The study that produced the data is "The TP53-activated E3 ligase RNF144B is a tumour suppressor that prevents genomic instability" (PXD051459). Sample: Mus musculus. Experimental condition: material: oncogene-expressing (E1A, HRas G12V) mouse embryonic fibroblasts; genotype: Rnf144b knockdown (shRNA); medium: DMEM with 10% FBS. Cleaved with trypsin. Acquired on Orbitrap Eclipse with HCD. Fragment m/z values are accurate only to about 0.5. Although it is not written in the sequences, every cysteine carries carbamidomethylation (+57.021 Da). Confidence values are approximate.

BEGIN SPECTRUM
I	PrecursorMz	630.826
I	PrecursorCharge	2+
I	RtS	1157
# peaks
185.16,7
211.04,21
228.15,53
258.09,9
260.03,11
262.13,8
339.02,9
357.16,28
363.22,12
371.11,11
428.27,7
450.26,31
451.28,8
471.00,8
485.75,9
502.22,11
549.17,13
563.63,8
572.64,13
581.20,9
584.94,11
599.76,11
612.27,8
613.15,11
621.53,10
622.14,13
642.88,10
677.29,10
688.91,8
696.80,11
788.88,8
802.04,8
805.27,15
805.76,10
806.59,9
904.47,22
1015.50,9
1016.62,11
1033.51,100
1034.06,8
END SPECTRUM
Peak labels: 1033.51 = y9, 228.15 = b2, 450.26 = y4, 357.16 = b3, 904.47 = y8, 211.04 = b2-NH3, 805.27 = y7, 622.14 = p-H2O++, 549.17 = y5, 363.22 = y3, 677.29 = y6, 1015.50 = y9-H2O, 581.20 = y10++, 451.28 = y4 iso1, 262.13 = y2, 428.27 = a4
Candidates, best first:
1. VQEVQQVSTN[+0.9840]K (98%)
Modified residues: deamidation on N10; Molecular formula: C52H89N15O21; Intensity explained: 61%; Bonds covered: 9 of 10; Protein match: Fatty acid synthase (Fasn, P19096); Protein's organism: Mus musculus; Neutral mass: 1259.637 Da; Order taken from the database: N10-K11